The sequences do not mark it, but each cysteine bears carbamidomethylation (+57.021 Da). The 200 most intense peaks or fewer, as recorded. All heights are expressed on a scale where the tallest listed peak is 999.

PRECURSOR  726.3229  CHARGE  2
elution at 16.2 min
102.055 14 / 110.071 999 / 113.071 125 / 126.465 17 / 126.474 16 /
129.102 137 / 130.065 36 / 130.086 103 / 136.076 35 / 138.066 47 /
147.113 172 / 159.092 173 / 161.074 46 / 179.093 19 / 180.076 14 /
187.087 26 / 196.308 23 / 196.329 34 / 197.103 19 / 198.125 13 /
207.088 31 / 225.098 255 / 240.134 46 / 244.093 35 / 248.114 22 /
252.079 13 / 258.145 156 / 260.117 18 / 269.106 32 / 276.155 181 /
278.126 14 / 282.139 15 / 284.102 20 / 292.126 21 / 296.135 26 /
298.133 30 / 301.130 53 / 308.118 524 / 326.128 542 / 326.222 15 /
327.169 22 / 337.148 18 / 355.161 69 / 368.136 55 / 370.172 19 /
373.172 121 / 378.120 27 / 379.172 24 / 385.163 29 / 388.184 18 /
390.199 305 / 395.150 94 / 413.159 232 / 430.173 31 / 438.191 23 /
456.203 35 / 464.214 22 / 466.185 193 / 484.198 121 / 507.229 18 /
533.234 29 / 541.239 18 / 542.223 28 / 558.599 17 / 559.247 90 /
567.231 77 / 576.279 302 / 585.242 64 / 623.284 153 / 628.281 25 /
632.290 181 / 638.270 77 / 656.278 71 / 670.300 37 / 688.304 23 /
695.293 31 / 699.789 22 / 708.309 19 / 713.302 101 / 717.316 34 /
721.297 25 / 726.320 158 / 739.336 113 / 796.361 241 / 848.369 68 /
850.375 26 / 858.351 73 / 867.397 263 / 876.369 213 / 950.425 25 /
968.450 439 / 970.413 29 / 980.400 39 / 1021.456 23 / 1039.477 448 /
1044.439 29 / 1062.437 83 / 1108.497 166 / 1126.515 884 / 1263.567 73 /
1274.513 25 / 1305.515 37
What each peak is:
| m/z | ion |
|---|---|
| 147.113 | y1 |
| 276.155 | y2 |
| 390.199 | y3 |
| 576.279 | y4 |
| 739.336 | y5 |
| 796.361 | y6 |
| 867.397 | y7 |
| 968.450 | y8 |
| 1039.477 | y9 |
| 1126.515 | y10 |
| 1263.567 | y11 |
| 632.290 | y11++ |
| 326.128 | b3 |
| 413.159 | b4 |
| 484.198 | b5 |
| 585.242 | b6 |
| 656.278 | b7 |
| 713.302 | b8 |
| 876.369 | b9 |
| 1062.437 | b10 |
| 1305.515 | b12 |
| 129.102 | y1-H2O |
| 130.086 | y1-NH3 |
| 258.145 | y2-H2O |
| 373.172 | y3-NH3 |
| 559.247 | y4-NH3 |
| 850.375 | y7-NH3 |
| 950.425 | y8-H2O |
| 1021.456 | y9-H2O |
| 1108.497 | y10-H2O |
| 623.284 | y11-H2O++ |
| 308.118 | b3-H2O |
| 395.150 | b4-H2O |
| 466.185 | b5-H2O |
| 567.231 | b6-H2O |
| 638.270 | b7-H2O |
| 695.293 | b8-H2O |
| 858.351 | b9-H2O |
| 1044.439 | b10-H2O |
| 161.074 | a2 |
| 298.133 | a3 |
| 385.163 | a4 |
| 456.203 | a5 |
| 848.369 | a9 |
| 717.316 | p-H2O++ |
| 726.320 | p++ |
| 197.103 | int(HS-CO) |
| 207.088 | int(HS-H2O) |
| 225.098 | int(HS) |
| 244.093 | int(NE) |
| 269.106 | int(MH) |
| 278.126 | int(HSA-H2O) |
| 292.126 | int(AGY) |
| 296.135 | int(HSA) |
| 301.130 | int(WN) |
| 430.173 | int(WNE) |
| 102.055 | immonium E |
| 110.071 | immonium H |
| 136.076 | immonium Y |
| 159.092 | immonium W |
Top candidate: GMHSATAGYWNEK (99%)
Calculated monoisotopic mass: 1450.6299 Da
Intensity explained: 89%
Backbone bonds with an ion: 11 of 12
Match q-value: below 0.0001
Taxon: Sordaria macrospora
Precursor neutral mass: 1450.631 Da

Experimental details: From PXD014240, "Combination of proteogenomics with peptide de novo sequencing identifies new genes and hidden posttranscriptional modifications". The sample was taken from Sordaria macrospora. Digestion: trypsin.